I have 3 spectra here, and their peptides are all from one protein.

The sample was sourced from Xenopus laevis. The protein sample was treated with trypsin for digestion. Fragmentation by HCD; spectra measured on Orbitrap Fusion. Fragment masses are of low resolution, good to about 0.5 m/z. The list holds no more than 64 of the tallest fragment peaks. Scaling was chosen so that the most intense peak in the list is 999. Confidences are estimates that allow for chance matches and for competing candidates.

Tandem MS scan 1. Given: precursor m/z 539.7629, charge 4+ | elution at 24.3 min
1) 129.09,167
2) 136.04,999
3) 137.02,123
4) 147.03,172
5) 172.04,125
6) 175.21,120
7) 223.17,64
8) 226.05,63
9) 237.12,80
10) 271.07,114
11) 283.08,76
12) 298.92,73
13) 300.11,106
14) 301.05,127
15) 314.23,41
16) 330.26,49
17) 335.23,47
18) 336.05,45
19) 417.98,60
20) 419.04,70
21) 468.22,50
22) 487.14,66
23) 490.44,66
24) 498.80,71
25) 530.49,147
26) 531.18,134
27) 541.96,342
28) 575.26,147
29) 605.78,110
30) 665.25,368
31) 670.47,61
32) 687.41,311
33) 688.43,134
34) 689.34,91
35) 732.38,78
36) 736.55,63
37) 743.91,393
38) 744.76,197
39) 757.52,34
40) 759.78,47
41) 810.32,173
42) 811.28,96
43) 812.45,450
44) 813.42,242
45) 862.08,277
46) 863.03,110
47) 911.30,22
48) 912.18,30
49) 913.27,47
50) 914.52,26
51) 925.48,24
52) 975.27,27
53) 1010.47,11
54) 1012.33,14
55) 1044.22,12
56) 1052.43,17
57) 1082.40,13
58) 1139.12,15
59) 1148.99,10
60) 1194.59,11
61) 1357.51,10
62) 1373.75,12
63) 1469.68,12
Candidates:
#1 YGNVVHLYERDC[+47.9847]SIQRR	85%
Identified fragments: y1 175.21 | y5^2+ 330.26 | y6 810.32 | y7 925.48 | y9^2+ 605.78 | y10 1373.75 | y10^2+ 687.41 | y11^2+ 743.91 | y12^2+ 812.45 | y13^2+ 862.08 | y13^3+ 575.26 | y14^2+ 911.30 | y16^3+ 665.25 | b3 335.23 | b6 670.47 | b15^2+ 913.27 | y2-NH3 314.23 | imm. Y 136.04 | y6 isotope 811.28

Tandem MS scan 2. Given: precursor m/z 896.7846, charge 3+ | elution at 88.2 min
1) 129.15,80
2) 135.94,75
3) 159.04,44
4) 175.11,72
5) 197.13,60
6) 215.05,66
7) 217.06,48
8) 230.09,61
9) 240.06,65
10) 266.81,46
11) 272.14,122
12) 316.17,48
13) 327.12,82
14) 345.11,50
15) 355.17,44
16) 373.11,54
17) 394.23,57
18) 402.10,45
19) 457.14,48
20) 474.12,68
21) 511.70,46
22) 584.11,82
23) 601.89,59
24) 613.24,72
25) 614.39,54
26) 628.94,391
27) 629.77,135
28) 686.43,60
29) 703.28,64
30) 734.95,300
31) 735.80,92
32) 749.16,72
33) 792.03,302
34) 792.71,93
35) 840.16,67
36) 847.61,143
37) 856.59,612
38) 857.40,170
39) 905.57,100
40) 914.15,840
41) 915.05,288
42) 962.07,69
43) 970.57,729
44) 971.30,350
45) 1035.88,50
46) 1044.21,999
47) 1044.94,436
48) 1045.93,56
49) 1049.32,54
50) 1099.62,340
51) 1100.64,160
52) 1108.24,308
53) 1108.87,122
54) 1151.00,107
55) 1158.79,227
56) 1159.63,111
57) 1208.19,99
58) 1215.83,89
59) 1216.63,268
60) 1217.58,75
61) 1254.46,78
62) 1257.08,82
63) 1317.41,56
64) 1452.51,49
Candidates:
#1 GTVDTQFIDENPDLFNLRPVQNR	99%
Identified fragments: y1 175.11 | y5 613.24 | y10^2+ 628.94 | y11^2+ 686.43 | y12^2+ 734.95 | y13^2+ 792.03 | y14^2+ 856.59 | y15^2+ 914.15 | y16^2+ 970.57 | y17^2+ 1044.21 | y18^2+ 1108.24 | y19^2+ 1158.79 | y20^2+ 1215.83 | b2 159.04 | b4 373.11 | b5 474.12 | b7 749.16 | b12 1317.41 | y2-NH3 272.14 | b3-H2O 240.06 | b4-H2O 355.17 | b6-H2O 584.11 | b11-H2O^2+ 601.89 | a3 230.09

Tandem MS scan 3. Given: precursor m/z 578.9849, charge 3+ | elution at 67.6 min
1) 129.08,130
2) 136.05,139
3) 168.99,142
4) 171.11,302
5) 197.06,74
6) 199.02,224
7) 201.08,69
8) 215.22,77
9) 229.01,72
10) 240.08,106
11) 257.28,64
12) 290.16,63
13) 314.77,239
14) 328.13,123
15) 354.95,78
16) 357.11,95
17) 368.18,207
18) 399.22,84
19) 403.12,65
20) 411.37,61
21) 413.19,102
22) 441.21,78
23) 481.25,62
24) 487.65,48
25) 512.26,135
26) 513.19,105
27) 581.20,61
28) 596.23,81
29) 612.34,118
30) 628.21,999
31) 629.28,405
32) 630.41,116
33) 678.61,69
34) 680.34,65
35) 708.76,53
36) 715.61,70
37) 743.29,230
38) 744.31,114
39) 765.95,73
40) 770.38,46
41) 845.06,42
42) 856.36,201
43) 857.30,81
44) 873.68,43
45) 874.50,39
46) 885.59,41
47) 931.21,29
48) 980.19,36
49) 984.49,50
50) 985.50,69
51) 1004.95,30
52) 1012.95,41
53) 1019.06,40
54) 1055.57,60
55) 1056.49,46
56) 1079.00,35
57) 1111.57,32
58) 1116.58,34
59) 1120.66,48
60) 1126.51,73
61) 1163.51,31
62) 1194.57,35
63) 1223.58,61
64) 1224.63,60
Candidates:
#1 VVEIAPAAQLDPQLRD	99%
Identified fragments: y2 290.16 | y3 403.12 | y5 628.21 | y5^2+ 314.77 | y6 743.29 | y7 856.36 | y8 984.49 | y9 1055.57 | y10 1126.51 | y11 1223.58 | y11^2+ 612.34 | b2 199.02 | b3 328.13 | b4 441.21 | b5 512.26 | b7 680.34 | a2 171.11 | a4 413.19 | y5 isotope 629.28 | y6 isotope 744.31 | y7 isotope 857.30 | y9 isotope 1056.49

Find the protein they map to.
Pyruvate carboxylase (LOC108715122, A0A1L8GCZ4).

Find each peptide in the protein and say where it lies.
YGNVVHLYERDCSIQRR (254-270), VVEIAPAAQLDPQLRD (274-289), GTVDTQFIDENPDLFNLRPVQNR (474-496).

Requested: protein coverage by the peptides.
The covered part amounts to 56 of 1177 residues (5%).